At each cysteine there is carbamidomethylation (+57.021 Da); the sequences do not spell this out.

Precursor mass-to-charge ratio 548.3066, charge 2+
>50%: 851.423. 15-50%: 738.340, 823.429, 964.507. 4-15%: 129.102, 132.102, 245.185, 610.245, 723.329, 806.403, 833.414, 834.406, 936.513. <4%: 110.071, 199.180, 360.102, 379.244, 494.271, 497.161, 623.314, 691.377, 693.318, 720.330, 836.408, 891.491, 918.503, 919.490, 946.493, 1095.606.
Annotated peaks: 851.423 -> b7, 964.507 -> b8, 738.340 -> b6, 823.429 -> a7, 936.513 -> a8, 245.185 -> y2, 132.102 -> y1, 833.414 -> b7-H2O, 720.330 -> b6-H2O, 946.493 -> b8-H2O, 497.161 -> int. HDED, 494.271 -> b4, 110.071 -> Imm-H, 623.314 -> b5, 360.102 -> int. DED, 836.408 -> y7-H2O, 379.244 -> b3, 1095.606 -> parent
Plausible peptides:
  KLHDEDLLL (0.99)
Chemical formula: C49H82N12O16
Calculated mass: 1094.5972 Da
Mass error: +1.3 ppm
Bond coverage: 6 of 8
Source protein: Bifunctional UDP-N-acetylglucosamine 2-epimerase/N-acetylmannosamine kinase (GNE, Q9Y223)
Location: 602-610
Measured neutral mass: 1094.599 Da

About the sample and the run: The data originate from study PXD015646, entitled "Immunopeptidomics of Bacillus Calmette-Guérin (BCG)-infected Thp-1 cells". Sample conditions: organism: Homo sapiens infected with Mycobacterium bovis BCG; strain: THP-1; material: macrophage-like cells (PMA-differentiated); treatment: infection with BCG-GFP; extract: HLA class I-bound peptides (W6/32 immunoprecipitation); fraction: pooled even HPLC fractions. The peptides were analyzed without enzymatic digestion. Instrument of acquisition: Orbitrap Fusion Lumos.